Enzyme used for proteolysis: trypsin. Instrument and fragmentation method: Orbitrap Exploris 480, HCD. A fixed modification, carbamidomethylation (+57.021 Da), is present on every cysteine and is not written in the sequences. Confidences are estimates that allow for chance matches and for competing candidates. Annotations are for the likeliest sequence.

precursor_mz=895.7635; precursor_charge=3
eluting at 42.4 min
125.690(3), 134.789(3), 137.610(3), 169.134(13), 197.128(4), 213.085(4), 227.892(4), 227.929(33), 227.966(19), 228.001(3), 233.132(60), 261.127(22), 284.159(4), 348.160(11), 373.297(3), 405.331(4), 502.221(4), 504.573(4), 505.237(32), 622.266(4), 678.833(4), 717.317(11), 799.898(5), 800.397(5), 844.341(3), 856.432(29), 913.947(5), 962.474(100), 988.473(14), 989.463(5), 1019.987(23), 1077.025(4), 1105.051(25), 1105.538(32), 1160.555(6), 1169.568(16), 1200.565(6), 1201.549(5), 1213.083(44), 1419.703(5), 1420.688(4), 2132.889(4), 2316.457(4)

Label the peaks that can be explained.
y5 = 505.237, y7 +PD = 717.317, y10 +ATV = 988.473, y13^2+ +RPD = 678.833, y15^2+ +LE = 799.898, y16^2+ +L = 856.432, y17^2+ +D = 913.947, y18^2+ +P = 962.474, y19^2+ +D = 1019.987, y21^2+ +GL = 1105.051, y22^2+ +E = 1169.568, y23^2+ +S = 1213.083, b2 +M[+15.9949]I = 261.127, b3 +S = 348.160, y22-H2O^2+ = 1160.555, b2-CH4SO = 197.128, b3-CH4SO = 284.159, a2 = 233.132, y15^2+ isotope = 800.397

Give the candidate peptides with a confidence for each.
M[+15.9949]ISEGLDPDLLERPDATVPDGGSER
Est. probability: 0.99
Alternative assignments: none

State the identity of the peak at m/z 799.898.
The ion observed at m/z 799.898 is y15^2+. It represents the last 15 residues (LERPDATVPDGGSER), charge 2+.

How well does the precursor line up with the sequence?
Since the calculated m/z is 895.7606, the error works out to +3.2 ppm.

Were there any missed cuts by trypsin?
No missed cleavages.

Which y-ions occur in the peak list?
y5, y7, y10, y13, y15, y16, y17, y18, y19, y21, y22 and y23.